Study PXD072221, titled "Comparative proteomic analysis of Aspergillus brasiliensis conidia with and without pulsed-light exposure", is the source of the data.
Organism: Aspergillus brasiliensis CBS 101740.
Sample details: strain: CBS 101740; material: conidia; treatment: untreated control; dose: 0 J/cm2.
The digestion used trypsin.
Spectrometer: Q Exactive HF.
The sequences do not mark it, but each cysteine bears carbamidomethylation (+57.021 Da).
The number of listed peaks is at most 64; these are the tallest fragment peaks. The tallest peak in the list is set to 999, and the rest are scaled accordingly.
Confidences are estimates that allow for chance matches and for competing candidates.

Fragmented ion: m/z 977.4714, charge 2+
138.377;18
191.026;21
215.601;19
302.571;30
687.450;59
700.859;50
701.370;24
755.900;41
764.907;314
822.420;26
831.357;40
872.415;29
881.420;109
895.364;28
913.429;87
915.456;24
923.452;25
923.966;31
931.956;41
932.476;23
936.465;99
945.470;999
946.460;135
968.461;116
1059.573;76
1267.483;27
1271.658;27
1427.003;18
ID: YM(ox)DTRPDEQDRGITIK - 90%
Modified residues: oxidation on M2; Chemical formula: C81H132N24O30S; Calculated mass: 1952.9262 Da; Precursor error: +1.1 ppm; Matched intensity: 69%; Bond coverage: 5 of 15; Source protein: Elongation factor 2 (ASPBRDRAFT_400991, A0A1L9UWY7); Residues: 44-59; Stretches of unproven order: Y1-M2, T4-R5, P6-D7, E8-D10, R11-K16
Annotation:
687.450 → y(6)
1059.573 → y(9)
1271.658 → y(11)
764.907 → y(13)^2
822.420 → y(14)^2
895.364 → b(7)
1267.483 → b(10)
755.900 → y(13)-H2O^2
831.357 → b(7)-CH4SO
945.470 → prec-CH4SO^2
968.461 → prec-H2O^2